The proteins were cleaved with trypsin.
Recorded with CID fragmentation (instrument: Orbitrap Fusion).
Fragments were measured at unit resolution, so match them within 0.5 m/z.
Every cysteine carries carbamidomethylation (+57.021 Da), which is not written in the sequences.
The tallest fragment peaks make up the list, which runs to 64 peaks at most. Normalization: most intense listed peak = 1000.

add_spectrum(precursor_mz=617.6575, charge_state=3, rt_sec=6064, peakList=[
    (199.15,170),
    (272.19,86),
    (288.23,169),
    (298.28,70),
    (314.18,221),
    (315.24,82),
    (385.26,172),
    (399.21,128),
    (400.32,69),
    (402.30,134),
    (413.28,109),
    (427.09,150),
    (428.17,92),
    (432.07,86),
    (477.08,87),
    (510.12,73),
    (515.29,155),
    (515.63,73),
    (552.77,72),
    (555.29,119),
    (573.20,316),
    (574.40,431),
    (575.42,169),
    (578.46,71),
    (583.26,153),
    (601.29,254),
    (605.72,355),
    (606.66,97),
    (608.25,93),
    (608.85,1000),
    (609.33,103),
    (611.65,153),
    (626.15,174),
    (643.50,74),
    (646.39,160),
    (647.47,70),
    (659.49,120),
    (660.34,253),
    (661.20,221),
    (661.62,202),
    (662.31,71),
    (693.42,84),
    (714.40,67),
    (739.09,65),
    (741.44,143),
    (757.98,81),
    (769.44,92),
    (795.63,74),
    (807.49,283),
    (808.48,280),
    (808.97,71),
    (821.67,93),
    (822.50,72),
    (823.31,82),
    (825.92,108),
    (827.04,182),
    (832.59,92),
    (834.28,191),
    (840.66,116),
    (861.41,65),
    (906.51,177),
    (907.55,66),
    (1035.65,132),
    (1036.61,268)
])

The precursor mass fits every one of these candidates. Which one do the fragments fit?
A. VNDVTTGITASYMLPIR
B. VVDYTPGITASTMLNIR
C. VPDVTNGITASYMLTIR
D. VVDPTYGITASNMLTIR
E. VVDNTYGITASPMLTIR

Option B: VVDYTPGITASTMLNIR. A count of matched b and y ions gives 7 for A, 11 for B, 3 for C, 6 for D and 7 for E.

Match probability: 99%
What each peak is: 288.23 (y2 +IR) | 402.30 (y3 +N) | 515.29 (y4 +L) | 646.39 (y5 +M) | 769.44 (y14(2+)) | 827.04 (y15(2+) +D) | 199.15 (b2 +VV) | 314.18 (b3 +D) | 578.46 (b5 +YT) | 552.77 (b11(2+)) | 385.26 (y3-17) | 714.40 (b7-18) | 611.65 (parent-18(3+)) | 647.47 (y5+i)